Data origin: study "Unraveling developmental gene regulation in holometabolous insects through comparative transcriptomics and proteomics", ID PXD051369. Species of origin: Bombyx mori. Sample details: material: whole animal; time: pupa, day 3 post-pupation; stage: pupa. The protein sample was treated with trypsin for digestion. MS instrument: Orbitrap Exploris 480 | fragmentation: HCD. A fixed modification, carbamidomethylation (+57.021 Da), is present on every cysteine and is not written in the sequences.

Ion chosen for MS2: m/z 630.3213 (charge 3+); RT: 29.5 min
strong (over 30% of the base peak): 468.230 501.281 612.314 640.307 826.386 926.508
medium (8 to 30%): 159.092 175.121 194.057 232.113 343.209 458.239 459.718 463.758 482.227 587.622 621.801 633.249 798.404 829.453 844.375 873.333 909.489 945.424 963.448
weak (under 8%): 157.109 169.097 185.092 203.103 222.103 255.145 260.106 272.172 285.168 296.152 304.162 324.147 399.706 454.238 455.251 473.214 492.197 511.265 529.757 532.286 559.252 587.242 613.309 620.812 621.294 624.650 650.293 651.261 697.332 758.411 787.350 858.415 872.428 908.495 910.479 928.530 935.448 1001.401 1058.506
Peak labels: 758.411: y6, 829.453: y7 +A, 926.508: y8 +P, 463.758: y8++, 532.286: y9++ +H, 285.168: b2 +RQ, 511.265: b4 +PE, 640.307: b5 +E, 826.386: b6 +W, 963.448: b7 +H, 482.227: b7++, 908.495: y8-H2O, 909.489: y8-NH3, 858.415: y14-NH3++, 612.314: a5, 935.448: a7, 624.650: prec-NH3+++, 169.097: PA internal, 296.152: WH-CO internal, 324.147: WH internal, 159.092: W immonium
Top hit: RQPEEWHPAERPTQK
ID confidence: 0.99
Mods: none | Molecular formula: C82H125N27O25 | Monoisotopic mass: 1887.9340 Da | Mass error: +4.3 ppm | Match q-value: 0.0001 | Precursor neutral mass: 1887.942 Da | Stretches of unproven order: R1-Q2, P3-E4, E10-K15
Probable co-eluting peptide: TTLTGHTDCVR (2+), giving 175.121: y1, 203.103: b2, 650.293: y5, 787.350: y6, 844.375: y7, 945.424: y8, 1058.506: y9